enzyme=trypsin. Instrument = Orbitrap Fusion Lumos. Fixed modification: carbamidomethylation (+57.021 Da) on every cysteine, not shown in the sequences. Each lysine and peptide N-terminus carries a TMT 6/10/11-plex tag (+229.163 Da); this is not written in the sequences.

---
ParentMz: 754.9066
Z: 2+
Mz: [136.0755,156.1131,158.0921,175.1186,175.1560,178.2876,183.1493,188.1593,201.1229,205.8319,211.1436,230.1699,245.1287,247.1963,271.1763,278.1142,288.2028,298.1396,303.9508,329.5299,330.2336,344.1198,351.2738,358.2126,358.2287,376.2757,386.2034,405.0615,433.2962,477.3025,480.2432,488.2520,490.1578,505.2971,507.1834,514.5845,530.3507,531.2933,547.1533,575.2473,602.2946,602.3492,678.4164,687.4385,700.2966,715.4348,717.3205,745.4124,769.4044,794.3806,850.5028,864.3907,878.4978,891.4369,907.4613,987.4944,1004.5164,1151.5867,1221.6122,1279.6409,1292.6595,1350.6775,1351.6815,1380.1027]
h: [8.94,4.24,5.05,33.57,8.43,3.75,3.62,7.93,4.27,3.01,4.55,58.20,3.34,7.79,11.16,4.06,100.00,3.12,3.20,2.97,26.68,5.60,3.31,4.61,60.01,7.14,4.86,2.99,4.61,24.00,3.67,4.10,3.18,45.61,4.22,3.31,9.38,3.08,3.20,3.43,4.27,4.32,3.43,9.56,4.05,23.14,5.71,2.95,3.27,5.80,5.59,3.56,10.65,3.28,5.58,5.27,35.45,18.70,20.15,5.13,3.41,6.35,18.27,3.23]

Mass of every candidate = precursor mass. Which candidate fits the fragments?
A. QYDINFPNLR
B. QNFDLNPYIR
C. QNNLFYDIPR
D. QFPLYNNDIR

D

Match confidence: high
Matched peaks:
mz,ion
136.0755,imm(Y)
158.0921,y1-NH3+
175.1186,y1+
183.1493,internal-PL-CO
211.1436,internal-PL
230.1699,whole tag
245.1287,internal-FP
271.1763,y2-NH3+
278.1142,internal-YN
288.2028,y2+
330.2336,a1+
344.1198,internal-NND
358.2126,internal-FPL
358.2287,b1+
386.2034,y3-NH3+
477.3025,a2+
488.2520,internal-PLYN
505.2971,b2+
507.1834,internal-YNND
602.2946,internal-PLYNN
602.3492,b3+
687.4385,a4+
715.4348,b4+
717.3205,internal-PLYNND
794.3806,y6+
850.5028,a5+
878.4978,b5+
907.4613,y7+
987.4944,y8-NH3+
1004.5164,y8+
1151.5867,y9+
1221.6122,b8+